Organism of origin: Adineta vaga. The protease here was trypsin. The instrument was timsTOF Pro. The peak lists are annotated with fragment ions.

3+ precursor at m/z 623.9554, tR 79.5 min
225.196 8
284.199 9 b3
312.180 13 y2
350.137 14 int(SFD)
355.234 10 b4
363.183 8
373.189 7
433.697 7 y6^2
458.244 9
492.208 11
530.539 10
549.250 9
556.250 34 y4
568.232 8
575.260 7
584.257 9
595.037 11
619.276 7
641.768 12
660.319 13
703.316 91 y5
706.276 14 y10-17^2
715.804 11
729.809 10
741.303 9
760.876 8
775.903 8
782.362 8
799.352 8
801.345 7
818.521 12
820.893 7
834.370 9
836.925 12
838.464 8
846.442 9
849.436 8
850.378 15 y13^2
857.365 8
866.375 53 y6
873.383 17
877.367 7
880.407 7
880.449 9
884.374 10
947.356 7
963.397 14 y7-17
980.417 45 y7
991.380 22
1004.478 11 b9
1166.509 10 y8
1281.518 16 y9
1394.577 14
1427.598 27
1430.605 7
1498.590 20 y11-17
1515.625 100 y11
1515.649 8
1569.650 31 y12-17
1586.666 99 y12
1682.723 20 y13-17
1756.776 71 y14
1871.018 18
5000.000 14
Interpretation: IGLASFDWNYFDEHR
How sure: 0.99
Alternatives: -
Modified residues: none
Monoisotopic mass: 1868.8482 Da
Precursor error: -2.0 ppm
Explained intensity: 61%
Cleavages seen: 11 of 14
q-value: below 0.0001
Measured neutral mass: 1868.844 Da
Order not fixed by the main ion series: S5-F6, D12-E13, H14-R15